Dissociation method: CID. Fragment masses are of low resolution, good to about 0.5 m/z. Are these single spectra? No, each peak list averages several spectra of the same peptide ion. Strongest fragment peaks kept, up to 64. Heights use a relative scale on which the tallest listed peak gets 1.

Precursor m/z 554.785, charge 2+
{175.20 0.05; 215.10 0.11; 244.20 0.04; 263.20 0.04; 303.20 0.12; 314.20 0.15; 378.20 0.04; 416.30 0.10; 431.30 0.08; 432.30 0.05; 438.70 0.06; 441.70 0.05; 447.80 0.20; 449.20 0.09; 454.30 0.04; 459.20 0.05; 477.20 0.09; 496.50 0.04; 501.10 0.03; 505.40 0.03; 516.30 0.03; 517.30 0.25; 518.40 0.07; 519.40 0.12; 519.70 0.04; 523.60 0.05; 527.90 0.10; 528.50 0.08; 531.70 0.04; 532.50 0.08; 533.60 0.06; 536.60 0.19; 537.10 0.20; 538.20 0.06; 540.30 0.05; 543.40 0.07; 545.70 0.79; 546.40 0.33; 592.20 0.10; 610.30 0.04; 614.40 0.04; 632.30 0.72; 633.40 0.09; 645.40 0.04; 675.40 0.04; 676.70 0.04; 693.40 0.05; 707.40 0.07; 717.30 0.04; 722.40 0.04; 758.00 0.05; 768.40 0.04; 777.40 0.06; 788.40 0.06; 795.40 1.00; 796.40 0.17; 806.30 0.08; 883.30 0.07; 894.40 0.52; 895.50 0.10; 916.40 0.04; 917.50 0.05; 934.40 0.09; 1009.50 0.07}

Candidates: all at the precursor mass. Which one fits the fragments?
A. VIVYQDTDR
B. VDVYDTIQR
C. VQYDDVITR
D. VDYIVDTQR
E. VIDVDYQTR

Answer: B, VDVYDTIQR.

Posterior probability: 99%
Fragment annotation: 795.40 y(6) | 545.70 precursor-H2O++ | 632.30 y(5) | 894.40 y(7) | 517.30 y(4) | 447.80 y(7)++ | 796.40 y(6) isotope | 314.20 b(3) | 303.20 y(2) | 215.10 b(2) | 895.50 y(7) isotope | 592.20 b(5) | 416.30 y(3) | 449.20 a(4) | 633.40 y(5) isotope | 934.40 b(8) | 477.20 b(4) | 806.30 b(7) | 518.40 y(4) isotope | 1009.50 y(8) | 777.40 y(6)-H2O | 788.40 b(7)-H2O | 175.20 y(1) | 459.20 b(4)-H2O | 917.50 b(8)-NH3 | 693.40 b(6) | 916.40 b(8)-H2O | 614.40 y(5)-H2O